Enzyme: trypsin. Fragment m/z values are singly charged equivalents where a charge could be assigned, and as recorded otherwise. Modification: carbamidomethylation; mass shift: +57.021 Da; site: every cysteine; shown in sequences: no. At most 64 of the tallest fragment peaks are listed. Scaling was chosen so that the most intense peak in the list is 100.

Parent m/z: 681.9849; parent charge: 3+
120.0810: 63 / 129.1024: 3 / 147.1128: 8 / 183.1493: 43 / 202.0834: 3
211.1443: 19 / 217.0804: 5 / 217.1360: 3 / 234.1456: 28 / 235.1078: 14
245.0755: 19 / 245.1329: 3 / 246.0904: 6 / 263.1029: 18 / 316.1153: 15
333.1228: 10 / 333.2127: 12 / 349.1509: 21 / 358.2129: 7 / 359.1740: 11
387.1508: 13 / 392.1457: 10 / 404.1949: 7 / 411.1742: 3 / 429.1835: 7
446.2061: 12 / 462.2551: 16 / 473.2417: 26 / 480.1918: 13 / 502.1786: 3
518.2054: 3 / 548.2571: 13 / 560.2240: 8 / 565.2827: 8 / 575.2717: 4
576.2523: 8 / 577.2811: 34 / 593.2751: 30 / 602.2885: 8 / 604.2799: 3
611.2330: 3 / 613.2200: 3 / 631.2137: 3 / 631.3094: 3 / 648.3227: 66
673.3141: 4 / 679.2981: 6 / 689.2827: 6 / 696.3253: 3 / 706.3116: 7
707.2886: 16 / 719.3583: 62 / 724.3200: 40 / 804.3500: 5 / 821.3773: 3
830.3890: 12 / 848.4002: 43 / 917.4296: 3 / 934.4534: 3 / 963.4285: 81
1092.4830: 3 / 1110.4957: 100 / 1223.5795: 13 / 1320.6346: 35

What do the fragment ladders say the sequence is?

The neutral mass calculated from the precursor m/z 681.9849 and charge 3+ is 2042.933 Da.

From the C-terminus, the y series, with water plus one proton (19.018) as its origin:
y1 147.1128: +128.0950 = K
y2 234.1456: +87.0328 = S
y3 333.2127: +99.0671 = V
y4 462.2551: +129.0424 = E
y5 577.2811: +115.0260 = D
y6 648.3227: +71.0416 = A
y7 719.3583: +71.0356 = A
y8 848.4002: +129.0419 = E
y9 963.4285: +115.0283 = D
y10 1110.4957: +147.0672 = F
y11 1223.5795: +113.0838 = L/I
y12 1320.6346: +97.0551 = P
Gap between the last y ion and the whole peptide (MH+): 723.31 = a gap, left open

With a proton (1.007) as the starting point, the b ladder from the N-terminus reads:
b2 235.1078: +234.1005 = a mass that would fit A + Y, or F + S, or H + P
b3 349.1509: +114.0431 = N
b4 480.1918: +131.0409 = M
b5 593.2751: +113.0833 = L/I
b6 724.3200: +131.0449 = M
b8 934.4534: +210.1334 = a mass that would fit L/I + P

The steps fix <gap 234.1005>NMLMPLFDEAADEVSK, where a mass stands for residues that they leave open. Mass does not tell L from I, so L stands for either.

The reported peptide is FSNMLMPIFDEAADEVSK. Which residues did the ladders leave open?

The gap of 234.1005 is FS, calculated 234.100.
Calculated mass 2042.933 Da; observed 2042.933 Da.

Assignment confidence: very high, 99%
Annotation: 120.0810 = imm. F; 129.1024 = y_1-H2O; 147.1128 = y_1; 183.1493 = internal-PI-CO; 202.0834 = internal-SN; 211.1443 = internal-PI; 217.0804 = internal-DE-CO; 217.1360 = internal-ML-CO; 234.1456 = y_2; 235.1078 = b_2; 245.0755 = internal-DE; 245.1329 = internal-ML; 246.0904 = internal-NM; 263.1029 = internal-FD; 316.1153 = internal-DEA; 333.1228 = internal-SNM; 333.2127 = y_3; 349.1509 = b_3; 358.2129 = internal-PIF; 359.1740 = internal-NML; 387.1508 = internal-DEAA; 392.1457 = internal-FDE; 446.2061 = internal-SNML; 462.2551 = y_4; 473.2417 = internal-PIFD; 480.1918 = b_4; 565.2827 = a_5; 576.2523 = b_5-NH3; 577.2811 = y_5; 593.2751 = b_5; 648.3227 = y_6; 696.3253 = a_6; 706.3116 = b_6-H2O; 707.2886 = b_6-NH3; 719.3583 = y_7; 724.3200 = b_6; 804.3500 = b_7-NH3; 830.3890 = y_8-H2O; 848.4002 = y_8; 917.4296 = b_8-NH3; 934.4534 = b_8; 963.4285 = y_9; 1092.4830 = y_10-H2O; 1110.4957 = y_10; 1223.5795 = y_11; 1320.6346 = y_12